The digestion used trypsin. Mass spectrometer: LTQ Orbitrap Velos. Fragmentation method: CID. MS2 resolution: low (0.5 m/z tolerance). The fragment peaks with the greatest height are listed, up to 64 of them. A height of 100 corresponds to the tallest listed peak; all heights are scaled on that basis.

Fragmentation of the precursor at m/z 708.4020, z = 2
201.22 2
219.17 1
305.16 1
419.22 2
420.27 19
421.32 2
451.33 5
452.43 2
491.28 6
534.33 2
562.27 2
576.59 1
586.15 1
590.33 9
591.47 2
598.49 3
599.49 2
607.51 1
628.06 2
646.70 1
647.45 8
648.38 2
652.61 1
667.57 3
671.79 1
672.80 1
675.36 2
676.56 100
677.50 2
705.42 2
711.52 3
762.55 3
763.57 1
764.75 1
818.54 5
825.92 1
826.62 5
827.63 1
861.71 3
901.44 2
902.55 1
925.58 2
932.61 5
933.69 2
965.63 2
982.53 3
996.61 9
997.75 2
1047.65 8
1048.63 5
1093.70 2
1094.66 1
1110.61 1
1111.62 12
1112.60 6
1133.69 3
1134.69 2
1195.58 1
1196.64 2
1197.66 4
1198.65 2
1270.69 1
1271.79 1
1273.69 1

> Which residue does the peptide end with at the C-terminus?
Residue: lysine (K).

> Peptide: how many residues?
The peptide is 7 residues long.

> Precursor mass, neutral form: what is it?
1414.789 Da; that is (m/z − 1.00728) times 2.

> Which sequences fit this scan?
[+304.2054]-DAVDLM[+15.9949]K[+304.2054] (prob. 0.99)

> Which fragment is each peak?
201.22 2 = ?
219.17 1 = ?
305.16 1 = ?
419.22 2 = ?
420.27 19 = b(1)
421.32 2 = b(1) iso1
451.33 5 = y(1)
452.43 2 = y(1) iso1
491.28 6 = b(2)
534.33 2 = ?
562.27 2 = ?
576.59 1 = ?
586.15 1 = ?
590.33 9 = b(3)
591.47 2 = b(3) iso1
598.49 3 = y(2)
599.49 2 = ?
607.51 1 = ?
628.06 2 = ?
646.70 1 = ?
647.45 8 = ?
648.38 2 = ?
652.61 1 = ?
667.57 3 = ?
671.79 1 = ?
672.80 1 = ?
675.36 2 = ?
676.56 100 = ?
677.50 2 = ?
705.42 2 = b(4)
711.52 3 = y(3)
762.55 3 = ?
763.57 1 = ?
764.75 1 = ?
818.54 5 = b(5)
825.92 1 = ?
826.62 5 = y(4)
827.63 1 = y(4) iso1
861.71 3 = ?
901.44 2 = ?
902.55 1 = ?
925.58 2 = y(5)
932.61 5 = ?
933.69 2 = ?
965.63 2 = b(6)
982.53 3 = ?
996.61 9 = y(6)
997.75 2 = y(6) iso1
1047.65 8 = ?
1048.63 5 = ?
1093.70 2 = ?
1094.66 1 = ?
1110.61 1 = ?
1111.62 12 = ?
1112.60 6 = ?
1133.69 3 = ?
1134.69 2 = ?
1195.58 1 = ?
1196.64 2 = ?
1197.66 4 = ?
1198.65 2 = ?
1270.69 1 = ?
1271.79 1 = ?
1273.69 1 = ?

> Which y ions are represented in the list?
y1, y2, y3, y4, y5 and y6.

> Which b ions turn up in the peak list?
b1, b2, b3, b4, b5 and b6.

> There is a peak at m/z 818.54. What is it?
The peak at m/z 818.54 is assigned to b(5), which represents the first 5 residues (DAVDL), charge 1+.